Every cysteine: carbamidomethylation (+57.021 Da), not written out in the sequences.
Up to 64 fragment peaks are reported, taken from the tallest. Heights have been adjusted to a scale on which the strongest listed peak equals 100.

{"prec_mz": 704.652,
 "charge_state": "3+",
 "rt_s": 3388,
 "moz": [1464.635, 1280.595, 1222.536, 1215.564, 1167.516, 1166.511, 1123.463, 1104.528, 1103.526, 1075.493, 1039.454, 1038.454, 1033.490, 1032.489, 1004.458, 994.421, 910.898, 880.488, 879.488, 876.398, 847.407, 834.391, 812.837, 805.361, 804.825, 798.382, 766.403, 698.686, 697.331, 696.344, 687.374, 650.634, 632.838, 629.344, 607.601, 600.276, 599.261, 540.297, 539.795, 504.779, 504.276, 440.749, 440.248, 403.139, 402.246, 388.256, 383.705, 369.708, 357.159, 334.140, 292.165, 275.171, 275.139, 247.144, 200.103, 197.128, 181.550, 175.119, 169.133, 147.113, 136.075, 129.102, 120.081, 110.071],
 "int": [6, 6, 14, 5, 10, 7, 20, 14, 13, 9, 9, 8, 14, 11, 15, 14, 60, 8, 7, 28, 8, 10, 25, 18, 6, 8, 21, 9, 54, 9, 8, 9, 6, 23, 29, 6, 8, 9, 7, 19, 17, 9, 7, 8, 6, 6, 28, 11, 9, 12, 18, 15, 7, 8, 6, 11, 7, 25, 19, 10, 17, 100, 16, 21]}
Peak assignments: 175.119 (y1 +R), 600.276 (y4 +YFN[Deamidated]), 697.331 (y5 +P), 834.391 (y6 +H), 994.421 (y7 +C), 1123.463 (y8 +E), 1222.536 (y9 +V), 1464.635 (y11 +NQ), 812.837 (y12^2+ +C), 910.898 (y14^2+ +PV), 607.601 (y14^3+), 292.165 (b2 +YK), 275.139 (b2-NH3), 357.159 (internal-PVC), 403.139 (internal-CNQ), 599.261 (internal-PVCNQ), 110.071 (immonium H), 120.081 (immonium F), 136.075 (immonium Y)
Rank 1: YKPVCNQVECHPYFN[Deamidated]R
Posterior probability: 95%
Alternative assignments: none close
Modified residues: deamidation on N15
Formula: C93H134N26O27S2
Calculated mass: 2110.9353 Da
Matched intensity: 38%
Cleavages seen: 10 of 15
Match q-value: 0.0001
Neutral mass: 2110.934 Da

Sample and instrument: The study's record names Escherichia coli and Homo sapiens. Conditions of this sample: strain: A549; material: cells; treatment: no fixation; dose: 1 mM labeling reagent; time: 30 min labeling; medium: Ham's F-12K with 10% FBS. The sample was digested using trypsin. Mass spectrometer: Orbitrap Eclipse. Fragmentation method: HCD.